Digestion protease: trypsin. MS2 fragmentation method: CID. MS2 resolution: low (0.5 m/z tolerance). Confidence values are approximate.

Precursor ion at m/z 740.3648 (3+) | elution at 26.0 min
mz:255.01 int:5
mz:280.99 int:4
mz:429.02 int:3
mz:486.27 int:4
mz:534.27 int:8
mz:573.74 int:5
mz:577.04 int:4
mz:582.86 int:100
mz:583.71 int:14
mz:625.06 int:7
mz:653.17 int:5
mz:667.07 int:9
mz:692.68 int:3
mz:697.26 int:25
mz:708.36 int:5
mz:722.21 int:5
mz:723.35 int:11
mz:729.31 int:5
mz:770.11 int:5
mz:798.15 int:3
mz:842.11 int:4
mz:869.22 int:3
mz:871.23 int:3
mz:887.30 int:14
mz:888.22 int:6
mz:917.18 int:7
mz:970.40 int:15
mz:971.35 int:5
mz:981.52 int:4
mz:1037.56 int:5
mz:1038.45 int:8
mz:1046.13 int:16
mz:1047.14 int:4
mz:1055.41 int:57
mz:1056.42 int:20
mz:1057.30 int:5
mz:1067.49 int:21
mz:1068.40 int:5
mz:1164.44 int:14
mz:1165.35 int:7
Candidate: KEENEVSAPAPPPEEPNKEK
P(correct): 90%
Also possible: none
Mods: none; Elemental formula: C95H151N25O36; Theoretical neutral mass: 2218.0754 Da; Bonds covered: 7 of 19; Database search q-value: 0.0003; Precursor neutral mass: 2218.073 Da
Matched peaks: 534.27 y9++ | 582.86 y10++ | 667.07 y12++ | 729.31 b6 | 869.22 b8-H2O | 887.30 b8 | 888.22 b8 isotope | 970.40 y8 | 971.35 y8 isotope | 981.52 y18++ | 1038.45 b10-NH3 | 1046.13 y19++ | 1055.41 b10 | 1056.42 b10 isotope | 1067.49 y9 | 1068.40 y9 isotope | 1164.44 y10 | 1165.35 y10 isotope